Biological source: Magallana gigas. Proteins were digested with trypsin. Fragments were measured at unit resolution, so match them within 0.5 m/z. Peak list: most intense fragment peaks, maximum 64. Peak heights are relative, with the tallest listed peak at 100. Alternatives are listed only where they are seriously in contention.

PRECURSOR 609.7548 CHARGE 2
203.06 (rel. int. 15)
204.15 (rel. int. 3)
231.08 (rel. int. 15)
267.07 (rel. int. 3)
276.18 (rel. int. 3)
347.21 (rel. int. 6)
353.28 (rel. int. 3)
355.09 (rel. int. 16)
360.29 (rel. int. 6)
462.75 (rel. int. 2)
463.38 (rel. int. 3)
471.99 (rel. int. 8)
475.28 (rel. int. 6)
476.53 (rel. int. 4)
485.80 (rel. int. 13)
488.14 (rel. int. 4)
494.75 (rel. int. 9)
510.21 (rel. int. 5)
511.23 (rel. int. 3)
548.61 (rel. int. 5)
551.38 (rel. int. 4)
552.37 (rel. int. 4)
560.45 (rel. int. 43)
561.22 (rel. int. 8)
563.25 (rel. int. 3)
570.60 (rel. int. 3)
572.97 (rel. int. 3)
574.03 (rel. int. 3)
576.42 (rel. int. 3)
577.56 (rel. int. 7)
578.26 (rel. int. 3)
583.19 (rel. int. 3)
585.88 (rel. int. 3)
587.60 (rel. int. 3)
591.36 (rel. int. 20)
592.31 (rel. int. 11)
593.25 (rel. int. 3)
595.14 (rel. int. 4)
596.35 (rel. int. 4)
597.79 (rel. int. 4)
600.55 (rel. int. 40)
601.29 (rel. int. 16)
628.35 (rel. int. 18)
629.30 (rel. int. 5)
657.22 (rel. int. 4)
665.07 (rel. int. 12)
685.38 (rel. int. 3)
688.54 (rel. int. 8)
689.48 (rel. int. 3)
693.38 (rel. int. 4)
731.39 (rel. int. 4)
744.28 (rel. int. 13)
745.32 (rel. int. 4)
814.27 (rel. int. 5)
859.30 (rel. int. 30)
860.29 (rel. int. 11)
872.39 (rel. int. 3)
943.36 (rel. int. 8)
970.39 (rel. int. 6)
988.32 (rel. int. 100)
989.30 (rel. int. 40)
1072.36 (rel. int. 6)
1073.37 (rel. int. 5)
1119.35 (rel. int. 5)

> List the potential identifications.
1) VMEDSM(ox)YAEK (0.99)

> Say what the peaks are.
a(2) 203.06 | b(2) 231.08 | y(2) 276.18 | y(3) 347.21 | b(4) 475.28 | y(8)-H2O 2+ 485.80 | y(8) 2+ 494.75 | y(4) 510.21 | y(9) 2+ 560.45 | parent-H2O 2+ 600.55 | y(5) 657.22 | y(6) 744.28 | y(6) iso1 745.32 | y(7) 859.30 | y(7) iso1 860.29 | b(7) 872.39 | b(8) 943.36 | y(8)-H2O 970.39 | y(8) 988.32 | y(8) iso1 989.30 | b(9) 1072.36 | b(9) iso1 1073.37 | y(9) 1119.35